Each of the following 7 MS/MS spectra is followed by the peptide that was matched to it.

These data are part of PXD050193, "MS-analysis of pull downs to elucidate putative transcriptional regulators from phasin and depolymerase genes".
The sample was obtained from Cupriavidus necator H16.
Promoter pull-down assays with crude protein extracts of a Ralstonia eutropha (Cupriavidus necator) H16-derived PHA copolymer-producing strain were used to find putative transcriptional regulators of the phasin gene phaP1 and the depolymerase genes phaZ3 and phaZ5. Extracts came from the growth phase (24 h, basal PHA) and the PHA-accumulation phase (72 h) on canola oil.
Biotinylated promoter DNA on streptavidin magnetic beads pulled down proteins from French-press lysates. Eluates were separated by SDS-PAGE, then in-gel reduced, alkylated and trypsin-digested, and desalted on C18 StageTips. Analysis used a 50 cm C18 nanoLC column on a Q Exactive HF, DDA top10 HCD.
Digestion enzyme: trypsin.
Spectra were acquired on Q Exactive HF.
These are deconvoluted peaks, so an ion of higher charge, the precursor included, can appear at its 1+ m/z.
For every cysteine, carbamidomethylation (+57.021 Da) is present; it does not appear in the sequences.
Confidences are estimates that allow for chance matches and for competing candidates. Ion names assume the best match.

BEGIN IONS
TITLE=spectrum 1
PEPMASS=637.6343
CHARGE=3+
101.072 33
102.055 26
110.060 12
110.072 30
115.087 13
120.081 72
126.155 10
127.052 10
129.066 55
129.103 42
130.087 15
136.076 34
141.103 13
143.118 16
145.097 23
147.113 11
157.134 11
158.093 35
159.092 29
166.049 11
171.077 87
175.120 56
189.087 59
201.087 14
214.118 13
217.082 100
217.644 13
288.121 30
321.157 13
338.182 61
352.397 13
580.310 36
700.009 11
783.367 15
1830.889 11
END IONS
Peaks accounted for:
175.120 y1
338.182 y2
580.310 y4
217.082 b2
288.121 b3
158.093 y1-17
321.157 y2-17
189.087 a2
201.087 internal AE
101.072 imm Q
102.055 imm E
136.076 imm Y
159.092 imm W
Ranking:
* TDAEWREQLSDIEYR (90%)
Cleavages seen: 5 of 14 | Protein: Peptide methionine sulfoxide reductase MsrB (pmsR, Q0KBH2)

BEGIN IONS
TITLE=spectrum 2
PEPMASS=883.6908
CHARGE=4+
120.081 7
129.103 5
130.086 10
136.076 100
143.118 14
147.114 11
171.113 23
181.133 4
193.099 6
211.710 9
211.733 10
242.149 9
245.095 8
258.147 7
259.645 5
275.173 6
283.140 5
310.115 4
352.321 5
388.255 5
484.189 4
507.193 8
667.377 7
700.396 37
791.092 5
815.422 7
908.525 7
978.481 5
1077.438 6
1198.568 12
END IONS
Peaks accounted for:
147.114 y1
275.173 y2
388.255 y3
700.396 y6
815.422 y7
978.481 y8
1198.568 y10
171.113 b2
242.149 b3
908.525 b11
129.103 y1-18
130.086 y1-17
258.147 y2-17
143.118 a2
245.095 internal PM(ox)
283.140 internal APGG
507.193 internal PM(ox)FD
120.081 imm F
136.076 imm Y
Ranking:
* VAAPGGATVLALYVVDTGTPM(ox)FDAGYYDPSQLQK (90%)
Cleavages seen: 10 of 33 | Protein: Universal stress protein (H16_A3519, Q0K5Z3)

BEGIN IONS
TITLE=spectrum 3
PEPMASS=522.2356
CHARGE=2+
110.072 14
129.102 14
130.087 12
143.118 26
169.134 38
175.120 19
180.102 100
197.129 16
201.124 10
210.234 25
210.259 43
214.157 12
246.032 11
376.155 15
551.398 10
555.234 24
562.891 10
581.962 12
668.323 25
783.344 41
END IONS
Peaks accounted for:
175.120 y1
555.234 y4
668.323 y5
783.344 y6
376.155 b3
197.129 b2-64
Ranking:
* LM(ox)DLGCYR (99%)
Cleavages seen: 4 of 7 | Protein: Small ribosomal subunit protein uS13 (rpsM, Q0K642)

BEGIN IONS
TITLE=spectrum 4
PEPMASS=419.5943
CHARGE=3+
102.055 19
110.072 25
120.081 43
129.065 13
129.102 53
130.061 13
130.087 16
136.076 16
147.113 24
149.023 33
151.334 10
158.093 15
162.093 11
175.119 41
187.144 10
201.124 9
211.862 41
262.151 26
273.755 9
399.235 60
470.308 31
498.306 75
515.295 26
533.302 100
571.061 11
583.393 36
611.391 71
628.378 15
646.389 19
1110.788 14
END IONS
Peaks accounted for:
175.119 y1
262.151 y2
533.302 y5
646.389 y6
399.235 b3
498.306 b4
611.391 b5
158.093 y1-17
515.295 y5-18
628.378 y6-18
470.308 a4
583.393 a5
201.124 internal IS
102.055 imm E
Ranking:
* RIEVLLGTISR (95%)
Cleavages seen: 6 of 10 | Protein: Cupin domain-containing protein (H16_B0990, Q0K2J3)

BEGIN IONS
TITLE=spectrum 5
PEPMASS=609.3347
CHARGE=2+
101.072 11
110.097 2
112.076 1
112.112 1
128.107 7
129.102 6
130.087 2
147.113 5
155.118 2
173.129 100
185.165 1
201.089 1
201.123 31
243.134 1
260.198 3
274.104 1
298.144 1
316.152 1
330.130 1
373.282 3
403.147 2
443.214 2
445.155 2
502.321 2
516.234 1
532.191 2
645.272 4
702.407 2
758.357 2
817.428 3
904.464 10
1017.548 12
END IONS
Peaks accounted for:
147.113 y1
260.198 y2
373.282 y3
502.321 y4
702.407 y6
817.428 y7
904.464 y8
1017.548 y9
201.123 b2
129.102 y1-18
130.087 y1-17
173.129 a2
201.089 internal AE
243.134 internal EL
274.104 internal SDA
316.152 internal LSD
330.130 internal AEE
403.147 internal SDAE
443.214 internal AEEL
445.155 internal DAEE
Ranking:
* TVLSDAEELLK (99%)
Cleavages seen: 8 of 10

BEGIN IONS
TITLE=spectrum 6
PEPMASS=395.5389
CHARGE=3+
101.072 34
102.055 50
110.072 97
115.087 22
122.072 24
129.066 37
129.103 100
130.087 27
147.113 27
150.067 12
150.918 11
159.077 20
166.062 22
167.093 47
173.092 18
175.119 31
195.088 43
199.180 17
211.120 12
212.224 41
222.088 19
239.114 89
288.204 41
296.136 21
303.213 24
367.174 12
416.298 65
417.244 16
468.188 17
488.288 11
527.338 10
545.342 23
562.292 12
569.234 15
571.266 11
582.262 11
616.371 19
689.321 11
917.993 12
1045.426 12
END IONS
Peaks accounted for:
147.113 y1
303.213 y2
416.298 y3
545.342 y4
239.114 b2
296.136 b3
367.174 b4
569.234 b6
129.103 y1-18
130.087 y1-17
211.120 a2
102.055 imm E
110.072 imm H
Ranking:
* THGASDAELRK (99%)
Cleavages seen: 8 of 10 | Protein: peptidylprolyl isomerase (H16_A1514, Q0KBH5)

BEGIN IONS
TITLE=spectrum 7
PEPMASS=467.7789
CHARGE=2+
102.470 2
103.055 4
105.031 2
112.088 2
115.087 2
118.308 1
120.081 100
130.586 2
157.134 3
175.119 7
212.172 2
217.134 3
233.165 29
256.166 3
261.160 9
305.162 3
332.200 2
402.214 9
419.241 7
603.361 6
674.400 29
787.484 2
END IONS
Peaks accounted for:
175.119 y1
419.241 y3
603.361 y5
674.400 y6
787.484 y7
261.160 b2
332.200 b3
305.162 y2-17
402.214 y3-17
233.165 a2
256.166 internal LAA
112.088 imm R-17
120.081 imm F
Ranking:
* FLAALPFR (99%)
Cleavages seen: 5 of 7 | Protein: ATP-dependent DNA helicase RecG (cG, Q0K735)